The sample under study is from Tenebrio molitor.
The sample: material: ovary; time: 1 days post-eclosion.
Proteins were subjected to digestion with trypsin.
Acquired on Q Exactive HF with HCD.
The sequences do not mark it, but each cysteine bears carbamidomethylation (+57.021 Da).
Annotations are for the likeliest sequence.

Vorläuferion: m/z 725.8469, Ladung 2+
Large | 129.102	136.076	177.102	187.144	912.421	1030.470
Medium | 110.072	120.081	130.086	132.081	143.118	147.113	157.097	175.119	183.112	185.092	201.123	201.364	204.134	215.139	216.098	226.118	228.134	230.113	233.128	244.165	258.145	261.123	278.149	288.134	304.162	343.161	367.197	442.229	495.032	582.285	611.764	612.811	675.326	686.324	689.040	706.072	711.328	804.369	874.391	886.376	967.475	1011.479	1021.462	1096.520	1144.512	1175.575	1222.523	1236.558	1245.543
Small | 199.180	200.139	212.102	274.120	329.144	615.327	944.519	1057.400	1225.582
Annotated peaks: 147.113: y1, 204.134: y2, 367.197: y3, 582.285: y5, 711.328: y6, 874.391: y7, 1021.462: y8, 1236.558: y10, 675.326: y11++, 215.139: b2, 129.102: y1-H2O, 130.086: y1-NH3, 187.144: a2, 120.081: immonium F, 136.076: immonium Y
Matches:
1) TISQFYENTYGK (99%)
Modified residues: none
Error: +1.1 ppm
Species: Tenebrio molitor
Residues the ladder does not order: S3-Q4, N8-T9